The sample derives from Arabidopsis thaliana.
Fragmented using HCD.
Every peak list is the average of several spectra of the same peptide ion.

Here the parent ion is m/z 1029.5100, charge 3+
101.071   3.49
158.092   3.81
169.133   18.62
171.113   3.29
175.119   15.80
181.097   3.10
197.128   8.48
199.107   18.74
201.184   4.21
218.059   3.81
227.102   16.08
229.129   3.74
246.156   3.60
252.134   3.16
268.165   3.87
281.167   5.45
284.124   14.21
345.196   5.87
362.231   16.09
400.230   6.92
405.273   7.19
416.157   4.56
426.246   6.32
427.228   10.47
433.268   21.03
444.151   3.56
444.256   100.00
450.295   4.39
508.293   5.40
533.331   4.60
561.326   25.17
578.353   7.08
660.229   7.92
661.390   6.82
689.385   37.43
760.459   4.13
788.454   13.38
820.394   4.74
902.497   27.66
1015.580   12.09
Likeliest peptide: [iTRAQ8plex]-GAQQVNLPVPEGC[Carbamidomethyl]TDPVAENFDPTAR (0.90)
Modified residues: an iTRAQ 8-plex tag on the N-terminus and carbamidomethylation on C13; Matched intensity: 90%; Protein match: Ribulose bisphosphate carboxylase/oxygenase activase, chloroplastic (RCA, P10896); Protein positions: 439-464; Protein's organism: Arabidopsis thaliana; Residues whose order the peaks leave open: P8-E19, N20-D22, P23-T24
Peak annotations: 444.26 is y4+ | 689.39 is b4+ | 902.50 is b6+ | 561.33 is b3+ | 433.27 is b2+ | 199.11 is PT internal | 169.13 is PV-CO internal | 362.23 is b1+ | 227.10 is PE internal | 175.12 is y1+ | 284.12 is PEG internal | 788.45 is b5+ | 1015.58 is b7+ | 427.23 is y4-NH3+ | 197.13 is PV internal | 660.23 is PEGC[Carbamidomethyl]TD internal | 405.27 is a2+ | 661.39 is a4+ | 426.25 is y4-H2O+ | 820.39 is y7+ | 533.33 is a3+ | 760.46 is a5+ | 268.17 is PVA internal | 158.09 is y1-NH3+ | 218.06 is GC[Carbamidomethyl] internal | 229.13 is y2-NH3+ | 246.16 is y2+ | 444.15 is PEGC[Carbamidomethyl] internal | 101.07 is imm Q | 171.11 is VA internal | 181.10 is PT-H2O internal